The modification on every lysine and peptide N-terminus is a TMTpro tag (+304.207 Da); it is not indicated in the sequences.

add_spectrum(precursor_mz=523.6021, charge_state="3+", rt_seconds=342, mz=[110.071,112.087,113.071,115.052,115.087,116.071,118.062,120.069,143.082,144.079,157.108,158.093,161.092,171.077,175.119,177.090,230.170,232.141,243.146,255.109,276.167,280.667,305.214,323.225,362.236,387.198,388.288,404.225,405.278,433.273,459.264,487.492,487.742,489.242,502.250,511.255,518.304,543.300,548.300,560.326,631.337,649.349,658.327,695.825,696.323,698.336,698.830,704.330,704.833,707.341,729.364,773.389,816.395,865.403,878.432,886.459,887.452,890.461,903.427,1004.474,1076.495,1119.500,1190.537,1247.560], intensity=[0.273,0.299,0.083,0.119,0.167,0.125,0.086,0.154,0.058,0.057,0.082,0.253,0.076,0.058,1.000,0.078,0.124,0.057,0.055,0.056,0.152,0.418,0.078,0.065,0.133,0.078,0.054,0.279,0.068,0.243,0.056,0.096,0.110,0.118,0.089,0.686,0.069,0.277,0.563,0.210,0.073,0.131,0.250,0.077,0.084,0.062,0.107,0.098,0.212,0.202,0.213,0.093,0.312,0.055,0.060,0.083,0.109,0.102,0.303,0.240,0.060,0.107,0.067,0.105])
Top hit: GADTSSADRQTR
Est. probability: 99%
Calculated monoisotopic mass: 1567.7875 Da
Explained intensity: 64%
Bond coverage: 8 of 11
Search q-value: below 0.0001
Neutral mass: 1567.784 Da
Residues the ladder does not order: S5-D8
Peak labels: {"y1": 175.119, "y9^2": 511.255, "b3": 548.300, "y4^2": 280.667, "y7-17": 816.395, "y8-17": 903.427, "Imm-R-17": 112.087, "y3": 404.225, "y4-17": 543.300, "y1-17": 158.093, "y5-17": 658.327, "b2": 433.273, "y9-17": 1004.474, "y6-17": 729.364, "y4": 560.326, "y2": 276.167, "b1": 362.236, "b4": 649.349, "y10-17": 1119.500, "y9-18^2": 502.250, "y1-18": 157.108, "tag ion": 305.214, "y3-17": 387.198, "b4-18": 631.337, "a2": 405.278, "y11-17": 1190.537}

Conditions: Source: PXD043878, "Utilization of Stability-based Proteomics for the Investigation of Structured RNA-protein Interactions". The sample comes from Homo sapiens. The sample: strain: LNCaP; material: nuclear lysate. Proteins were digested with trypsin. MS/MS on Orbitrap Exploris 480, fragmentation by HCD.